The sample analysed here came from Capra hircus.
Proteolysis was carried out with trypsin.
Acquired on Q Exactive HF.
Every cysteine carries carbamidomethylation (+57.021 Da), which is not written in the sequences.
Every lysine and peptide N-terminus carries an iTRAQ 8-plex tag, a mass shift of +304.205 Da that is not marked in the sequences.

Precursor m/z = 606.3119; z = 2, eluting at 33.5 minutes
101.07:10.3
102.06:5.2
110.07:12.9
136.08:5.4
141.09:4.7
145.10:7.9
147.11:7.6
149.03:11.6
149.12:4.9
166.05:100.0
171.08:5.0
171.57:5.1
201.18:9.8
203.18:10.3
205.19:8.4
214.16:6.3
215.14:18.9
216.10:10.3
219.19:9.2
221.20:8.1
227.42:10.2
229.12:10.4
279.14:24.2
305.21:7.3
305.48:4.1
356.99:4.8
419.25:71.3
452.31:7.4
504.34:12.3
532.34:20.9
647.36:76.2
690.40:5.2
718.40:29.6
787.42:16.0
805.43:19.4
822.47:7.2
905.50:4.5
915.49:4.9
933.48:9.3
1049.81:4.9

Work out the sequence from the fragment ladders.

Converting the precursor at m/z 606.3119 (2+) to neutral mass gives 1210.609 Da.

The b series is read from the N-terminus and starts from a proton (1.007):
b1 419.25: +418.24 = N with the terminal +304.21
b2 532.34: +113.09 = L/I
b3 647.36: +115.02 = D
b4 718.40: +71.04 = A
b5 805.43: +87.03 = S
b6 933.48: +128.05 = Q
From the final b ion to the full peptide (MH+, water subtracted): 260.13 = possibly L/I + M(+15.99), or P + Y (order not shown)

The steps fix NLDASQ{260.13}, where a mass stands for residues that they leave open. L stands for leucine or isoleucine, which have the same mass.

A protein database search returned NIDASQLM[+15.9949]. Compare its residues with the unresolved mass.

260.13 Da is LM[+15.9949], whose residues add up to 260.119.
Peptide mass: 1210.617 Da (calculated).

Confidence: 99%
Fragment assignments: imm(Q) (101.07), y1-CH4SO (102.06), y1 (166.05), y2-CH4SO (215.14), internal-SQ (216.10), internal-ID (229.12), y2 (279.14), tag ion (305.21), b1 (419.25), a2 (504.34), b2 (532.34), b3 (647.36), b4 (718.40), b5-H2O (787.42), b5 (805.43), b6 (933.48)